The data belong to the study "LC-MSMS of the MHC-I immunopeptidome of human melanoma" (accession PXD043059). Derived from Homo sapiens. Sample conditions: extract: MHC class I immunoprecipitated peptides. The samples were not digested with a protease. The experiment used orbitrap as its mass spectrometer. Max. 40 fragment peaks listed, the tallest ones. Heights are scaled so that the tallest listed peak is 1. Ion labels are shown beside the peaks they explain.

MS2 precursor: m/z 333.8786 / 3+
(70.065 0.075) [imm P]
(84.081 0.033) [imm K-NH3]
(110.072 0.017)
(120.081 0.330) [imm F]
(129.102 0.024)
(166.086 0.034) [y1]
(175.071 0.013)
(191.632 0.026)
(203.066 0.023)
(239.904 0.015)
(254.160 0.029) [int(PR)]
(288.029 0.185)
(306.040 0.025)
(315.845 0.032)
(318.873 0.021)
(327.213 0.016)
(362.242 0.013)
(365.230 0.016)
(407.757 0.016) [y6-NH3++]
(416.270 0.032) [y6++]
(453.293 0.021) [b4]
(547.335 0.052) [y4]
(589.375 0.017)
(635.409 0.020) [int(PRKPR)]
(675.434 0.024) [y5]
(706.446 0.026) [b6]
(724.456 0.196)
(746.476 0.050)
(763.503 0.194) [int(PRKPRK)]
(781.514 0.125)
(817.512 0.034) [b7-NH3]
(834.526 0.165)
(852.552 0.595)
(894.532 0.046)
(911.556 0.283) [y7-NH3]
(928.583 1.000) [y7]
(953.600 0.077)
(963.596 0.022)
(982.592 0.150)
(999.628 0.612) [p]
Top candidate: APRKPRKF (prob. 99%)
Modifications: none; Chemical formula: C46H78N16O9; Monoisotopic mass: 998.6138 Da; Precursor error: +0.2 ppm; Matched intensity: 60%; Bond coverage: 6 of 7; Neutral mass: 998.614 Da; Order not fixed by the main ion series: P5-R6